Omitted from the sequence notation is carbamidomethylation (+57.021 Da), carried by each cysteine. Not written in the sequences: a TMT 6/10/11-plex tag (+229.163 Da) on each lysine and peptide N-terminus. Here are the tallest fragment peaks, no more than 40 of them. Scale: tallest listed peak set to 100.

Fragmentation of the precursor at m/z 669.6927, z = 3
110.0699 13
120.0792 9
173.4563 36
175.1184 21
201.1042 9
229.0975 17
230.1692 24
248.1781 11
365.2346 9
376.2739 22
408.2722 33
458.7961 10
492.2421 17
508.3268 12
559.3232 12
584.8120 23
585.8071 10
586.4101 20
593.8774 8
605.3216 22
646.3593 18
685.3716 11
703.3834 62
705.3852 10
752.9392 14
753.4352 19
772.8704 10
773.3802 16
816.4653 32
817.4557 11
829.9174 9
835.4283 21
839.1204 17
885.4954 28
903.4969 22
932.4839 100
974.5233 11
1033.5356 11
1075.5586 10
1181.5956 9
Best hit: ISESGLSATPMVLESTR (99%)
Molecular formula: C82[13C]4H148N21[15N]O30S
Calculated mass: 2006.0557 Da
Error: +0.3 ppm
Share of listed intensity explained: 56%
Cleavages seen: 11 of 16
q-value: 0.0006
Measured neutral mass: 2006.056 Da
Order not fixed by the main ion series: I1-E3, M11-V12, E14-T16
Identified fragments:
  175.12 y1
  201.10 PM-CO internal
  229.10 PM internal
  230.17 intact tag
  492.24 y4
  559.32 b3
  605.32 y5
  646.36 b4
  685.37 b5-H2O
  703.38 b5
  816.47 b6
  835.43 y7
  885.50 b7-H2O
  903.50 b7
  932.48 y8
  974.52 b8
  1033.54 y9

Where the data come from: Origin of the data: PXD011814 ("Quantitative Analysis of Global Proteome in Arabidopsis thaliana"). The sample was prepared from Arabidopsis thaliana. Recorded for this sample: material: seedling. Cleaved with trypsin. Acquisition details: instrument Q Exactive, fragmentation HCD.